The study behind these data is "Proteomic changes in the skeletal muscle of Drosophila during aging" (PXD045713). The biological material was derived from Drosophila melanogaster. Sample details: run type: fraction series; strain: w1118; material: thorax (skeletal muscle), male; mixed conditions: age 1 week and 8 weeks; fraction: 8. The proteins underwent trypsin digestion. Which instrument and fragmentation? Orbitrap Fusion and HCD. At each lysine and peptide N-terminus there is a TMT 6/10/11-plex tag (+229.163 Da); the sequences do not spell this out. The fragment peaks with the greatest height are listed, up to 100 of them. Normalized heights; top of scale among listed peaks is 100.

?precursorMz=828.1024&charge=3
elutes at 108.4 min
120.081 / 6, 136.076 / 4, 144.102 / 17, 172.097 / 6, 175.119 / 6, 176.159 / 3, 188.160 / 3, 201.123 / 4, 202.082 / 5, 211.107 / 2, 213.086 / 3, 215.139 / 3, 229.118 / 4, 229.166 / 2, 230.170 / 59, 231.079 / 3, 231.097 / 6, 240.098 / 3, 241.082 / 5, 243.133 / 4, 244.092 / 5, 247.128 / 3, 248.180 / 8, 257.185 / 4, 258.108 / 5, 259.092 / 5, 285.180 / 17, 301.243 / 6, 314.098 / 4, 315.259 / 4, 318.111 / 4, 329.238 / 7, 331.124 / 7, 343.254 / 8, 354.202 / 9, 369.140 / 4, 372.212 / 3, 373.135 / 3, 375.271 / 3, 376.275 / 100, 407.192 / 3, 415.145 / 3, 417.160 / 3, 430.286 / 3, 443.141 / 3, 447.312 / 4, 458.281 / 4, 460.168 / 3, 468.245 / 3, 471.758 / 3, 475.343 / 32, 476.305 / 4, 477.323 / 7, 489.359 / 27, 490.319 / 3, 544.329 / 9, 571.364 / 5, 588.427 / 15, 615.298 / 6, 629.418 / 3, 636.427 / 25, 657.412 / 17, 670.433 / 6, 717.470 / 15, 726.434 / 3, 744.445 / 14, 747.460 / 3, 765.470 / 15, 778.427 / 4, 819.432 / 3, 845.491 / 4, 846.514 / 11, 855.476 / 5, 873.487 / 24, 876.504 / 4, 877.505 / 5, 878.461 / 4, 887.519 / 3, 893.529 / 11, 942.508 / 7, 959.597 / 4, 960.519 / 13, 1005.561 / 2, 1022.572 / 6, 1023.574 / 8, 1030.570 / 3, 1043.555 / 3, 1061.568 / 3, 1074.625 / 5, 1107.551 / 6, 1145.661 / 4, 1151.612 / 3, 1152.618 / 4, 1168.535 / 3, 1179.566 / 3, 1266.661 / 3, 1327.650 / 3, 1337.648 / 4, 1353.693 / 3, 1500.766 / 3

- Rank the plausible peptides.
  ISNLSESM(+15.99)TEADLEELVK
ID confidence: 0.99

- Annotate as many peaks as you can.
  {"230.170": "cleaved tag", "315.259": "a1", "343.254": "b1", "376.275": "y1", "417.160": "int(TEAD)", "430.286": "b2", "475.343": "y2", "544.329": "b3", "588.427": "y3", "629.418": "a4", "657.412": "b4", "717.470": "y4", "726.434": "b5-H2O", "744.445": "b5", "845.491": "a6", "846.514": "y5", "855.476": "b6-H2O", "873.487": "b6", "942.508": "b7-H2O", "959.597": "y6", "960.519": "b7", "1043.555": "b8-CH4SO", "1074.625": "y7", "1107.551": "b8", "1145.661": "y8", "1337.648": "b10"}